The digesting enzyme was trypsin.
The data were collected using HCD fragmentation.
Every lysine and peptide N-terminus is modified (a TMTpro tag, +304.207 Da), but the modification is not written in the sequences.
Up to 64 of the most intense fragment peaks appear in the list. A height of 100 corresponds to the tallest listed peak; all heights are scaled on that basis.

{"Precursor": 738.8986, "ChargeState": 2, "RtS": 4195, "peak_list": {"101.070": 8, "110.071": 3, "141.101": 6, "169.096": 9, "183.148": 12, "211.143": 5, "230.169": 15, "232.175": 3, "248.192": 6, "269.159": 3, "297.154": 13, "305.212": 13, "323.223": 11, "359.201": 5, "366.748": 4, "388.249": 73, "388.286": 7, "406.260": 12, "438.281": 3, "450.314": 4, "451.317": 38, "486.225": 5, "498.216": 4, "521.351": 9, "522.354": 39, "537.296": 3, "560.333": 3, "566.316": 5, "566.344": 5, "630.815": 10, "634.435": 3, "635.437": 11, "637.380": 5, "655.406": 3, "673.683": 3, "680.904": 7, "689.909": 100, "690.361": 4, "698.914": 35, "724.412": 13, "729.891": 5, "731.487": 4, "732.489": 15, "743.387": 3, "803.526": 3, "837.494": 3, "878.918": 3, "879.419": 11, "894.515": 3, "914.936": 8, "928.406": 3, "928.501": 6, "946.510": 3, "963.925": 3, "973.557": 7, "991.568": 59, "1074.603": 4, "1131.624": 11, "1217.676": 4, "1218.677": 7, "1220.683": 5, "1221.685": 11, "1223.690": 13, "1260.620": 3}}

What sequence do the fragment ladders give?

The precursor at m/z 738.8986, charge 2+, has a neutral mass of 1475.783 Da.

y ladder (C-terminus first), start = water + proton (19.018):
y1 451.317: +432.299 = K(+304.21)
y2 566.344: +115.027 = D
y3 637.380: +71.036 = A
y4 724.412: +87.032 = S
y5 837.494: +113.082 = L/I
y6 894.515: +57.021 = G
y7 991.568: +97.053 = P
From the last y ion up to MH+: 485.22 = T(+79.97) with the terminal +304.21

Match: T(ph)PGLSADK, calculated mass 1475.788 Da. Note that the steps do not separate L from I.

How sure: 99%
Peak assignments:
intact tag	305.212
y1+	451.317
b1+	486.225
y2+	566.344
y3+	637.380
b4-H3PO4+	655.406
p-H3PO4++	689.909
y4+	724.412
p-H2O++	729.891
y5+	837.494
y6+	894.515
b7-H3PO4+	928.501
y7-H2O+	973.557
y7+	991.568